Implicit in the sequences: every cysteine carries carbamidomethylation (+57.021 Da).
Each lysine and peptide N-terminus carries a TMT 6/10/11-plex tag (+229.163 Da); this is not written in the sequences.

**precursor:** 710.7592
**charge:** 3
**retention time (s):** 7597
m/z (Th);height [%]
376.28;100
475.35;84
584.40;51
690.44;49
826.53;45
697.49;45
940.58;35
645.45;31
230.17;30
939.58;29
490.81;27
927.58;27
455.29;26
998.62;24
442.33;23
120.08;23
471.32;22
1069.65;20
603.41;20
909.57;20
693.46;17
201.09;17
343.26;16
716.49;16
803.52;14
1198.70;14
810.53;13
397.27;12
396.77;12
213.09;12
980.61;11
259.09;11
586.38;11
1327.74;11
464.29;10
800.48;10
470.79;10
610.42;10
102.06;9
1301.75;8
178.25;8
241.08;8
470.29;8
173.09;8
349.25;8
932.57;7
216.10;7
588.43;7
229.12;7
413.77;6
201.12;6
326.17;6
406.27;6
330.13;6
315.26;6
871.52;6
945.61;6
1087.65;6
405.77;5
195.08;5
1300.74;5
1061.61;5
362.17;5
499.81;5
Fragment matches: 102.06 [imm E] | 173.09 [int. TA] | 201.09 [int. AE] | 201.12 [int. LS] | 216.10 [int. SQ] | 230.17 [intact tag] | 241.08 [int. EE-H2O] | 259.09 [int. EE] | 315.26 [a1] | 330.13 [int. AEE] | 343.26 [b1] | 376.28 [y1] | 471.32 [b2] | 475.35 [y2] | 584.40 [b3] | 586.38 [y3-NH3] | 603.41 [y3] | 690.44 [y4] | 697.49 [b4] | 803.52 [y5] | 826.53 [b5] | 909.57 [b6-H2O] | 927.58 [b6] | 932.57 [y6] | 980.61 [b7-H2O] | 998.62 [b7] | 1061.61 [y7] | 1069.65 [b8] | 1198.70 [b9] | 1327.74 [b10]
Candidate sequences:
1. IQLLETAAEELSQVK, probability 99%
Calculated monoisotopic mass: 2129.2349 Da
Error: +9.8 ppm
Share of listed intensity explained: 62%
Bonds covered: 14 of 14

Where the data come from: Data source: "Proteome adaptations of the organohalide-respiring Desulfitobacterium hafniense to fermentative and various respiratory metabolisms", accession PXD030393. Sample from Desulfitobacterium hafniense DCB-2. Sample details: strain: DCB-2; material: cells; extract: OFF-Gel peptide fraction; fraction: 02. Protease for the digest: trypsin. Instrument used: Orbitrap Fusion Lumos. Fragmentation used: HCD.